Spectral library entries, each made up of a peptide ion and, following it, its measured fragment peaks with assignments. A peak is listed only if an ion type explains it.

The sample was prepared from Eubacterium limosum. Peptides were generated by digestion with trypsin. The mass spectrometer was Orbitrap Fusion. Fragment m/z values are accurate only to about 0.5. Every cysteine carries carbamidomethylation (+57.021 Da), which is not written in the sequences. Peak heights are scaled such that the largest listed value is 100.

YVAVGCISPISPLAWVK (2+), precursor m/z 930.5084
(1615.94,6) "b15+ isotope"
(1615.08,20) "b15+"
(1429.79,25) "b14+ isotope"
(1428.79,30) "b14+"
(1427.90,29) "y13+"
(1371.82,9) "y12+ isotope"
(1370.83,17) "y12+"
(1357.71,5) "b13+"
(1210.87,11) "y11+"
(1148.82,7) "b11+ isotope"
(1147.72,8) "b11+"
(1098.70,50) "y10+ isotope"
(1097.71,100) "y10+"
(1080.75,4) "y10-NH3+"
(1061.77,10) "b10+ isotope"
(1060.67,18) "b10+"
(1032.54,4) "a10+"
(1011.64,42) "y9+ isotope"
(1010.68,53) "y9+"
(921.91,20) "precursor-H2O++"
(851.46,9) "b8+ isotope"
(850.41,29) "b8+"
(801.63,15) "y7+ isotope"
(800.48,34) "y7+"
(799.66,19) "y15++"
(764.43,21) "b7+ isotope"
(763.37,37) "b7+"
(735.45,9) "a7+"
(714.39,4) "y6+ isotope"
(713.43,19) "y6+"
(650.28,9) "b6+"
(503.39,6) "y4+"
(433.21,8) "b4+"
(432.34,5) "y3+"
Confidence in the match: very strong

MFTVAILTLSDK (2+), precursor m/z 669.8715
(1078.70,6) "b10+ isotope"
(1077.65,12) "b10+"
(1061.66,13) "y10+ isotope"
(1060.67,20) "y10+"
(972.53,10) "b9-H2O+"
(960.50,4) "y9+ isotope"
(959.61,9) "y9+"
(877.60,3) "b8+"
(861.49,6) "y8+ isotope"
(860.55,22) "y8+"
(859.45,5) "b8-H2O+"
(790.52,3) "y7+ isotope"
(789.46,19) "y7+"
(777.41,5) "b7+ isotope"
(776.46,12) "b7+"
(758.43,6) "b7-H2O+"
(677.50,4) "y6+ isotope"
(676.41,13) "y6+"
(663.28,6) "b6+"
(661.05,100) "precursor-H2O++"
(658.41,6) "y6-H2O+"
(646.50,5) "b6-H2O+ isotope"
(645.33,18) "b6-H2O+"
(564.18,6) "y5+ isotope"
(563.26,20) "y5+"
(550.44,4) "b5+"
(532.21,5) "b5-H2O+"
(462.23,12) "y4+"
(461.26,7) "b4-H2O+"
(380.24,5) "b3+"
(349.22,15) "y3+"
(279.26,4) "b2+"
(261.20,4) "b2-H2O+"
(251.14,4) "a2+"
Confidence in the match: very strong